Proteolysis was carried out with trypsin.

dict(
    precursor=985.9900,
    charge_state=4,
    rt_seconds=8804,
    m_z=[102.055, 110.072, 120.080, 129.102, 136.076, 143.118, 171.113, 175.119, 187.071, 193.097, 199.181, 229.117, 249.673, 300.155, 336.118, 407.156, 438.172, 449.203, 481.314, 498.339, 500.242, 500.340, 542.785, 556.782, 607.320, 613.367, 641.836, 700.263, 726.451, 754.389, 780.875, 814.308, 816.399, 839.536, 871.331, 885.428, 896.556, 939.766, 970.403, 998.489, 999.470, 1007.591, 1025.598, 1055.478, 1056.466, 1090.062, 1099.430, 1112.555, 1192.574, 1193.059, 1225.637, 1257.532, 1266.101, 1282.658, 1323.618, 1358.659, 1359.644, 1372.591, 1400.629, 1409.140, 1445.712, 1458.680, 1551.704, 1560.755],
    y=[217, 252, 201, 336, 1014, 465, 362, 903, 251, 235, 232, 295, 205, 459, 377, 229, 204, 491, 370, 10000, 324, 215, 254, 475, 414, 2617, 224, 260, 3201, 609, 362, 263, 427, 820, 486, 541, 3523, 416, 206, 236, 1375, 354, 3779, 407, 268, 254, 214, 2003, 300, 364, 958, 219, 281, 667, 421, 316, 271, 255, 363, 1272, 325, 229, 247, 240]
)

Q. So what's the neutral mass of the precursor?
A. With 1.00728 as the proton mass, (m/z − 1.00728) × 4 = 3939.931 Da.

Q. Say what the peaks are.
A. {"102.055": "E immonium", "110.072": "H immonium", "120.080": "F immonium", "136.076": "Y immonium", "143.118": "a2", "171.113": "b2", "175.119": "y1", "187.071": "int DA", "229.117": "int EV", "249.673": "y4 2+", "300.155": "b3", "336.118": "int GYD", "407.156": "int GYDA", "438.172": "int GNHE", "449.203": "int LGYD", "481.314": "y4-NH3", "498.339": "y4", "500.242": "b9 2+", "556.782": "b10 2+", "607.320": "b6", "613.367": "y5", "641.836": "b12 2+", "726.451": "y6", "754.389": "b7", "780.875": "b14 2+", "816.399": "b15 2+", "839.536": "y7", "885.428": "b8", "896.556": "y8", "939.766": "b26 3+", "999.470": "b9", "1007.591": "y9-H2O", "1025.598": "y9", "1090.062": "y20 2+", "1112.555": "b10", "1192.574": "b22 2+", "1225.637": "b11", "1266.101": "b23 2+", "1282.658": "b12", "1323.618": "b24 2+", "1358.659": "y25 2+", "1400.629": "b26-NH3 2+", "1409.140": "b26 2+", "1445.712": "b13", "1458.680": "b27 2+", "1551.704": "b29 2+", "1560.755": "b14"}

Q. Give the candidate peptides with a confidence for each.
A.
1. GLEVAHFMNILGYDAMALGNHEFDNGVEGLIDPLLR: 0.99

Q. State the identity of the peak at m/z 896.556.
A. m/z 896.556 is assigned as y8, that is, the last 8 residues (GLIDPLLR), charge 1+.

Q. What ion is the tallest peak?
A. m/z 498.339 is identified as y4, representing the last 4 residues (PLLR), charge 1+.